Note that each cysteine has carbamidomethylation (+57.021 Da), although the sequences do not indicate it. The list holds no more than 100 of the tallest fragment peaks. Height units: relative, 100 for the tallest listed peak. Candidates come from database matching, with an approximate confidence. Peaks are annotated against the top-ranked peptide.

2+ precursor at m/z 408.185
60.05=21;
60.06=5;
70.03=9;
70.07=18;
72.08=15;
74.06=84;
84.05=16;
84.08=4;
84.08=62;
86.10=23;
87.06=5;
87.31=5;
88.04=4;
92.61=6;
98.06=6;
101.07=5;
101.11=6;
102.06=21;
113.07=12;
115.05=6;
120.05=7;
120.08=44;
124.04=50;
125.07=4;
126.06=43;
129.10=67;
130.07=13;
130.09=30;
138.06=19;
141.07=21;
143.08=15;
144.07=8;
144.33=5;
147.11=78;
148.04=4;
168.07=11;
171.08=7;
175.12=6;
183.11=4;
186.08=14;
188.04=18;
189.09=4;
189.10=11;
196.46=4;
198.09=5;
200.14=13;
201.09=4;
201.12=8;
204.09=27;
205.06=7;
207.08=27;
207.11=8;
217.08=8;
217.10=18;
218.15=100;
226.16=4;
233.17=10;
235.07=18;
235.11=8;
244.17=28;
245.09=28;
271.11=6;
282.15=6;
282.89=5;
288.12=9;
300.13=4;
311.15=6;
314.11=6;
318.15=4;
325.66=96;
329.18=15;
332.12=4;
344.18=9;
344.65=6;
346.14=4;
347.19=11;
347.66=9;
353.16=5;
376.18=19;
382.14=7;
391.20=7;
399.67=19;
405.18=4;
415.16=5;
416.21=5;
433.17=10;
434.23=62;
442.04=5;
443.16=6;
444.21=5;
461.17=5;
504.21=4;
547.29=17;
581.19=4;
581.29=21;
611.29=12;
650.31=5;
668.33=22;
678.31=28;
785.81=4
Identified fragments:
- 147.11: y1 +K
- 218.15: y2 +A
- 347.19: y3 +E
- 434.23: y4 +S
- 581.29: y5 +F
- 668.33: y6 +S
- 235.07: b2 +M[+15.9949]S
- 382.14: b3 +F
- 129.10: y1-H2O
- 130.09: y1-NH3
- 200.14: y2-H2O
- 201.12: y2-NH3
- 329.18: y3-H2O
- 416.21: y4-H2O
- 282.15: y5-H2O++
- 650.31: y6-H2O
- 325.66: y6-H2O++
- 171.08: b2-CH4SO
- 318.15: b3-CH4SO
- 405.18: b4-CH4SO
- 120.05: a1
- 207.08: a2
- 399.67: precursor-NH3++
- 288.12: int SEA
- 60.05: imm. S
- 84.05: imm. E-H2O
- 84.08: imm. K-NH3
- 101.11: imm. K
- 102.06: imm. E
- 120.08: imm. F
Putative peptide: M[+15.9949]SFSEAK 0.99
Modified residues: oxidation on M1 | Chemical formula: C34H54N8O13S | Intensity explained: 50% | Backbone bonds with an ion: 6 of 6 | Protein match: Desmoplakin b (LOC115591463, A0A671W225)

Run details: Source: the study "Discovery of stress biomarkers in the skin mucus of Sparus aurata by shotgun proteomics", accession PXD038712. The sample material stems from Sparus aurata. Sample conditions: material: skin mucus; treatment: hypoxia. The protease here was trypsin. The mass spectrometer was Q Exactive.